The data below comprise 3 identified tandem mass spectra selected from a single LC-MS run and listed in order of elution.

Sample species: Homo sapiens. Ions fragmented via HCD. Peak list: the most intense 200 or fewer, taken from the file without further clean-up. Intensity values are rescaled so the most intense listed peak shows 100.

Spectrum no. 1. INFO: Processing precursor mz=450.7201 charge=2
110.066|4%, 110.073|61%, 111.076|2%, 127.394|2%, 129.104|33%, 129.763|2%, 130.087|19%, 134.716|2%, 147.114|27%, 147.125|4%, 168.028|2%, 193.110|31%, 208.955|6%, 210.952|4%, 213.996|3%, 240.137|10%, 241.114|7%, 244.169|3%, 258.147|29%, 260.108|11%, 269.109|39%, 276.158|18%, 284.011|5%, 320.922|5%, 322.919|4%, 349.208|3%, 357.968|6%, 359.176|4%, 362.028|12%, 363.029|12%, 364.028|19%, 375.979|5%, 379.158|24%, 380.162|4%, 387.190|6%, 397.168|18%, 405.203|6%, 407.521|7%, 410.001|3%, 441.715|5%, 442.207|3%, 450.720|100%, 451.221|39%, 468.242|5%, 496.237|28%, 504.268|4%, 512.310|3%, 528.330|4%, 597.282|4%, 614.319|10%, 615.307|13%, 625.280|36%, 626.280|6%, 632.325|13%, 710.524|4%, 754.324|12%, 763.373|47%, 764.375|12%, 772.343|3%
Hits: {"HMQVEEK": 0.99}
Mods: none; Monoisotopic mass: 899.4171 Da; Explained intensity: 79%
Explained peaks:
147.114 → y1
276.158 → y2
405.203 → y3
504.268 → y4
632.325 → y5
763.373 → y6
269.109 → b2
397.168 → b3
496.237 → b4
625.280 → b5
754.324 → b6
129.104 → y1-H2O
130.087 → y1-NH3
258.147 → y2-H2O
387.190 → y3-H2O
614.319 → y5-H2O
615.307 → y5-NH3
379.158 → b3-H2O
241.114 → a2
468.242 → a4
597.282 → a5
441.715 → prec-H2O^2+
442.207 → prec-NH3^2+
450.720 → prec^2+
260.108 → int. MQ
359.176 → int. MQV
110.073 → imm(H)
111.076 → imm(H) isotope
380.162 → b3-H2O isotope
451.221 → prec^2+ isotope
626.280 → b5 isotope
764.375 → y6 isotope

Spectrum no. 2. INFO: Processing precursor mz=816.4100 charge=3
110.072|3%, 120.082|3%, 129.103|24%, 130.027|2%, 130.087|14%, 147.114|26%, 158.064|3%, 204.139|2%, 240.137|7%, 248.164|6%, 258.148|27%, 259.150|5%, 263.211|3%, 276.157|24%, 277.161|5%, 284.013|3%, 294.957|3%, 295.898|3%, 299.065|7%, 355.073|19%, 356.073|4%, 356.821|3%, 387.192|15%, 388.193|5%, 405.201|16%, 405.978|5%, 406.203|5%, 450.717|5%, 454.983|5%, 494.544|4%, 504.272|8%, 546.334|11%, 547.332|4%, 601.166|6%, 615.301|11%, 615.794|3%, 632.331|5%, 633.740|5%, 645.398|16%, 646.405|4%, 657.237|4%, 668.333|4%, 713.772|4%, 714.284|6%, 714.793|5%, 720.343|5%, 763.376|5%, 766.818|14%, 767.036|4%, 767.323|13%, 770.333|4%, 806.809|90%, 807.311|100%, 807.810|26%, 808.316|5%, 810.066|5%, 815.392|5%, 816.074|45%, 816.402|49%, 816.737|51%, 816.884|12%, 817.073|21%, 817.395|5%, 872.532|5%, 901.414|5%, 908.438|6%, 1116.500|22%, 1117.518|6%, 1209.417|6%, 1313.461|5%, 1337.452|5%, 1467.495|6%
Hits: {"QKITTMQKC[Carbamidomethyl]VISEHMQVEEK": 0.90}
Mods: carbamidomethylation on C9; Monoisotopic mass: 2446.2018 Da; Explained intensity: 27%
Explained peaks:
147.114 → y1
276.157 → y2
405.201 → y3
504.272 → y4
632.331 → y5
763.376 → y6
450.717 → y7^2+
1116.500 → y9
615.301 → y10^2+
908.438 → b15^2+
129.103 → y1-H2O
130.087 → y1-NH3
258.148 → y2-H2O
387.192 → y3-H2O
240.137 → b2-NH3
110.072 → imm(H)
259.150 → y2-H2O isotope
277.161 → y2 isotope
388.193 → y3-H2O isotope
406.203 → y3 isotope

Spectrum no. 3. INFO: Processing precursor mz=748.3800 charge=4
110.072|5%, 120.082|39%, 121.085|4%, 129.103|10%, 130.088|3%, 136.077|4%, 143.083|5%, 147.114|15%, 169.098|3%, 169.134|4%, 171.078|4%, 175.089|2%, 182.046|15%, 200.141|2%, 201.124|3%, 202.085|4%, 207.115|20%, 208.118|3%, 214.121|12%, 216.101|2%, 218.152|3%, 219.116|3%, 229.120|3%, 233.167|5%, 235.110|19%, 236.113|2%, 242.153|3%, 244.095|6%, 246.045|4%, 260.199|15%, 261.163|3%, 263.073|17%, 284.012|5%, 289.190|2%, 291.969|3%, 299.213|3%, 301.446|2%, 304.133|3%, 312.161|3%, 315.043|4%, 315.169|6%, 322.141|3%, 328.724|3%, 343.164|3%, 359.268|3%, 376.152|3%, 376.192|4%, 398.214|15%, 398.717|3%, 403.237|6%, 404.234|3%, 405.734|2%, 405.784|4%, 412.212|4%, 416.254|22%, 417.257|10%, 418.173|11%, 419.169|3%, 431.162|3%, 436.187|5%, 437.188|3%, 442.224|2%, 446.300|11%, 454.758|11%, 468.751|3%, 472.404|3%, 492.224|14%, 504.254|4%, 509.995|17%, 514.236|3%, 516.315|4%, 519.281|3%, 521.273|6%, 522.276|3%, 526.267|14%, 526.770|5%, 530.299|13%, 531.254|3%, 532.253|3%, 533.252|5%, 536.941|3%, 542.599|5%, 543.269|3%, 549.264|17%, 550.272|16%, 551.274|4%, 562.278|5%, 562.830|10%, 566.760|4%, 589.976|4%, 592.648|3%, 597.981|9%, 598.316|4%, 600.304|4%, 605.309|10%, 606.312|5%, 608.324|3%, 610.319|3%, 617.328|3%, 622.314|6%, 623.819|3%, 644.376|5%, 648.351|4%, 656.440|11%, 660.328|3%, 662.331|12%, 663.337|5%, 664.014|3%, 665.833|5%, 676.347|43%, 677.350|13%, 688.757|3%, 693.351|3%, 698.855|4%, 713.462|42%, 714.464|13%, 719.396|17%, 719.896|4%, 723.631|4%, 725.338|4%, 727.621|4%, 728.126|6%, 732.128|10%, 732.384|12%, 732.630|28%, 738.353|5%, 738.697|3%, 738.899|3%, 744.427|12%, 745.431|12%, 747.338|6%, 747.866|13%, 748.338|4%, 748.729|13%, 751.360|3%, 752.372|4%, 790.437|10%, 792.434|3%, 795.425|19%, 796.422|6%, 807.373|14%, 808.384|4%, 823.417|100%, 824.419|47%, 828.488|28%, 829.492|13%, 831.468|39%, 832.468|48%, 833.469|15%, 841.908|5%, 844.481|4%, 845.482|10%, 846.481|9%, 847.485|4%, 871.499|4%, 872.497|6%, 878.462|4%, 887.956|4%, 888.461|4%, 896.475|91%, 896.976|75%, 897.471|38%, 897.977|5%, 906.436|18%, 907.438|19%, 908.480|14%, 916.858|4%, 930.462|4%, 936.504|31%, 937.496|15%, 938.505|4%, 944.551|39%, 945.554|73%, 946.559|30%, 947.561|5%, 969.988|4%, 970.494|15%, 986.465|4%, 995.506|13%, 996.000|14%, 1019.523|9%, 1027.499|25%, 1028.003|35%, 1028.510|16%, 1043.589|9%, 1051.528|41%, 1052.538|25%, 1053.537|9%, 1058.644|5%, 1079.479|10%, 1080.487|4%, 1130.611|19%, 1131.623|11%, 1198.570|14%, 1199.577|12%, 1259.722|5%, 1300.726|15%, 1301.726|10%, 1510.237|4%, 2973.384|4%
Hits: {"[Acetyl]-FREFAFIDMPDAAHGISSQDGPLSVLK": 0.90}
Mods: acetylation on the N-terminus; Monoisotopic mass: 2989.4644 Da; Explained intensity: 27%
Explained peaks:
147.114 → y1
260.199 → y2
359.268 → y3
446.300 → y4
656.440 → y6
328.724 → y6^2+
713.462 → y7
828.488 → y8
1043.589 → y10
1130.611 → y11
1300.726 → y13
719.396 → y14^2+
790.437 → y16^2+
896.475 → y18^2+
597.981 → y18^3+
1019.523 → y20^2+
693.351 → b5
129.103 → y1-H2O
130.088 → y1-NH3
887.956 → y18-NH3^2+
229.120 → b3-H2O^2+
376.192 → int. FID
492.224 → int. PDAAH
110.072 → imm(H)
120.082 → imm(F)
121.085 → imm(F) isotope
598.316 → y18^3+ isotope
714.464 → y7 isotope
719.896 → y14^2+ isotope
829.492 → y8 isotope
888.461 → y18-NH3^2+ isotope
896.976 → y18^2+ isotope
897.471 → y18^2+ 2nd isotope
897.977 → y18^2+ 3rd isotope
1131.623 → y11 isotope
1301.726 → y13 isotope